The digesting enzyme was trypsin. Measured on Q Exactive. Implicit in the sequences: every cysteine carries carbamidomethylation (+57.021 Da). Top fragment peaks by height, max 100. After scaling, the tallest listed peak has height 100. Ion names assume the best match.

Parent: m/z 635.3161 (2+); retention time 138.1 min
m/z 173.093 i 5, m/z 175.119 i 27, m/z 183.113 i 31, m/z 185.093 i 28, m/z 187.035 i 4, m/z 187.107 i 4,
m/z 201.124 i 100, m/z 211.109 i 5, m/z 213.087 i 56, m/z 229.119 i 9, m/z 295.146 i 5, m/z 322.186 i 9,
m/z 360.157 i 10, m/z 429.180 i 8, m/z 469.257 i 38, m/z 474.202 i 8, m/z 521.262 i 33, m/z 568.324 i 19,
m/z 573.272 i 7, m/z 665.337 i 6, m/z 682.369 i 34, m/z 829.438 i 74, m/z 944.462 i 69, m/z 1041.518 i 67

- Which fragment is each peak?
  175.119	y1
322.186	y2
469.257	y3
568.324	y4
682.369	y5
829.438	y6
944.462	y7
1041.518	y8
521.262	y8²⁺
229.119	b2
665.337	y5-NH3
211.109	b2-H2O
201.124	a2
185.093	internal-PD-CO
213.087	internal-PD
295.146	internal-FF
360.157	internal-PDF
474.202	internal-PDFN
573.272	internal-PDFNV

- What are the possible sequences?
  EVPDFNVFFR (99%)

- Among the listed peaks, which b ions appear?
  b2.

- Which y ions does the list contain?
  y1, y2, y3, y4, y5, y6, y7 and y8.